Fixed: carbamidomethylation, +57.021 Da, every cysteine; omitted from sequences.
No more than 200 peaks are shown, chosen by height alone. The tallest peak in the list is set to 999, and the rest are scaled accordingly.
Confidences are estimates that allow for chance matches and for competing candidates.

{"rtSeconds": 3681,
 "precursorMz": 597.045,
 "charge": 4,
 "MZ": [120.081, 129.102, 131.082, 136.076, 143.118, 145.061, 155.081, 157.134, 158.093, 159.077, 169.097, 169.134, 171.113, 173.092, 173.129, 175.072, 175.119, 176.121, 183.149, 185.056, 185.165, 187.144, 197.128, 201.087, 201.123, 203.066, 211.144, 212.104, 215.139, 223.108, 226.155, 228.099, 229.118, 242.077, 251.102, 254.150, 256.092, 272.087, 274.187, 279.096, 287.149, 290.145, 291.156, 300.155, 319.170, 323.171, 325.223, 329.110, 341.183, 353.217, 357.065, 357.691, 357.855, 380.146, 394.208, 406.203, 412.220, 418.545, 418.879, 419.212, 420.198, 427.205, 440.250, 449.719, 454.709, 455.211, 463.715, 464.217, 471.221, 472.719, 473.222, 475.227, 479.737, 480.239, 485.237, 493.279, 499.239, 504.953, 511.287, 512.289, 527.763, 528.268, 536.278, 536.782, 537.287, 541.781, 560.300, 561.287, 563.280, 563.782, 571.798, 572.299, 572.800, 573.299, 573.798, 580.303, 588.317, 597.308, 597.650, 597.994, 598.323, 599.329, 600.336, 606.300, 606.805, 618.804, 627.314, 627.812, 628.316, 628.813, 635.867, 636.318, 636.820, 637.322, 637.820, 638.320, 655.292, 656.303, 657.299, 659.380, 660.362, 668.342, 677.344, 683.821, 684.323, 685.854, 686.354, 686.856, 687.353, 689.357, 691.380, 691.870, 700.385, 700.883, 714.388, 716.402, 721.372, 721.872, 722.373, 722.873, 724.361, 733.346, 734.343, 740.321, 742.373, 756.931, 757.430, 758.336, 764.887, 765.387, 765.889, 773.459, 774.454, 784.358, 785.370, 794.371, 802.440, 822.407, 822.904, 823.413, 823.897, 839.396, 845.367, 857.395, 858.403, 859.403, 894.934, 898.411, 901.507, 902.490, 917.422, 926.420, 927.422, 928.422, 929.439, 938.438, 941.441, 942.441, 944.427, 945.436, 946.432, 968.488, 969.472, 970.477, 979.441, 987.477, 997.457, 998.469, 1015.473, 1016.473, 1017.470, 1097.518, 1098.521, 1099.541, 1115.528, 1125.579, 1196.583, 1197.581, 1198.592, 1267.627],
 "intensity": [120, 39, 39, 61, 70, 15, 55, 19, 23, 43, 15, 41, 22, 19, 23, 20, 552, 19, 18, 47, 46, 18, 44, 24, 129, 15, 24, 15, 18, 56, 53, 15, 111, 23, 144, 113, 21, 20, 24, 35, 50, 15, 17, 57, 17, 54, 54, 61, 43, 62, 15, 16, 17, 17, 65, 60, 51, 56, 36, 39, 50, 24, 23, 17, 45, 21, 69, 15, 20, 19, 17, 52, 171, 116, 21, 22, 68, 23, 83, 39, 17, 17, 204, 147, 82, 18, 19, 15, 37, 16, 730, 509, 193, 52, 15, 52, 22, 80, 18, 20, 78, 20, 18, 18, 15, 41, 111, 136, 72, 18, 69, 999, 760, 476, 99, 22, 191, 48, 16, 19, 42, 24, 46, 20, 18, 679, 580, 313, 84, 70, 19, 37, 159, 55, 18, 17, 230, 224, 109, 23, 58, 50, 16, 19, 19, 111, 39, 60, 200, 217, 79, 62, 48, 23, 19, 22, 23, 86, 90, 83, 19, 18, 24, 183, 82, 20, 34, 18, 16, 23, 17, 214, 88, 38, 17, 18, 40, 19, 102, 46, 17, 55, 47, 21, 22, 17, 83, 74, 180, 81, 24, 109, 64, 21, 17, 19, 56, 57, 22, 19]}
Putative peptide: VPGVSASGSDSAVEALFRPMHDR
Chance of being right: 98%
Theoretical neutral mass: 2384.1543 Da
Matched intensity: 77%
From protein: Probable cation-transporting ATPase I (ctpH, A0A045HTY2)
Protein positions: 424-446
Taxon: Mycobacterium tuberculosis
Measured neutral mass: 2384.151 Da
Stretches of unproven order: V1-P2, S7-S9, P19-M20
Ion assignments:
m/z 120.081: Imm-F
m/z 131.082: internal SA-CO
m/z 143.118: internal AV-CO
m/z 145.061: internal SG
m/z 155.081: internal PG
m/z 158.093: y1-NH3+
m/z 159.077: internal SA
m/z 169.134: a2+
m/z 171.113: internal AV
m/z 173.092: internal EA-CO
m/z 175.072: internal SD-CO
m/z 175.119: y1+
m/z 176.121: y1+ iso1
m/z 185.056: internal SD-H2O
m/z 197.128: b2+
m/z 201.087: internal EA
m/z 201.123: internal VE-CO
m/z 203.066: internal SD
m/z 226.155: a3+
m/z 229.118: internal VE
m/z 254.150: b3+
m/z 290.145: y2+
m/z 300.155: internal AVE
m/z 325.223: a4+
m/z 341.183: internal PGVS
m/z 353.217: b4+
m/z 357.855: y8+++
m/z 406.203: y6++
m/z 412.220: internal PGVSA
m/z 427.205: y3+
m/z 440.250: b5+
m/z 471.221: y7-NH3++
m/z 479.737: y7++
m/z 480.239: y7++ iso1
m/z 493.279: b6-H2O+
m/z 511.287: b6+
m/z 512.289: b6+ iso1
m/z 527.763: y8-NH3++
m/z 528.268: y8-NH3++ iso1
m/z 536.278: y8++
m/z 536.782: y8++ iso1
m/z 537.287: y8++ iso2
m/z 563.280: y9-NH3++
m/z 563.782: y9-NH3++ iso1
m/z 571.798: y9++
m/z 572.299: y9++ iso1
m/z 572.800: y9++ iso2
m/z 573.299: y9++ iso3
m/z 580.303: b7-H2O+
m/z 627.314: y10-H2O++
m/z 627.812: y10-NH3++
m/z 628.316: y10-NH3++ iso1
m/z 628.813: y10-NH3++ iso2
m/z 636.318: y10++
m/z 636.820: y10++ iso1
m/z 637.322: y10++ iso2
m/z 637.820: y10++ iso3
m/z 655.292: y5+
m/z 656.303: y5+ iso1
m/z 657.299: y5+ iso2
m/z 677.344: y11-NH3++
m/z 685.854: y11++
m/z 686.354: y11++ iso1
m/z 686.856: y11++ iso2
m/z 687.353: y11++ iso3
m/z 714.388: a9+
m/z 721.372: y12++
m/z 721.872: y12++ iso1
m/z 722.373: y12++ iso2
m/z 722.873: y12++ iso3
m/z 724.361: b9-H2O+
m/z 742.373: b9+
m/z 764.887: y13++
m/z 765.387: y13++ iso1
m/z 765.889: y13++ iso2
m/z 794.371: y6-NH3+
m/z 822.407: y14++
m/z 822.904: y14++ iso1
m/z 823.413: y14++ iso2
m/z 839.396: b10-H2O+
m/z 857.395: b10+
m/z 858.403: b10+ iso1
m/z 859.403: b10+ iso2
m/z 926.420: b11-H2O+
m/z 927.422: b11-H2O+ iso1
m/z 928.422: b11-H2O+ iso2
m/z 929.439: y17-NH3++
m/z 941.441: y7-NH3+
m/z 942.441: y7-NH3+ iso1
m/z 944.427: b11+
m/z 945.436: b11+ iso1
m/z 946.432: b11+ iso2
m/z 987.477: a12+
m/z 997.457: b12-H2O+
m/z 998.469: b12-H2O+ iso1
m/z 1015.473: b12+
m/z 1016.473: b12+ iso1
m/z 1017.470: b12+ iso2
m/z 1097.518: b22-NH3++

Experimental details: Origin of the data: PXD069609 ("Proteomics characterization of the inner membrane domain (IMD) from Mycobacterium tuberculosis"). Taxon: Mycobacterium tuberculosis TBR27. Sample conditions: material: inner membrane domain fraction; medium: Middlebrook 7H9 with OADC. Digest: trypsin. The measurements were made on Q Exactive.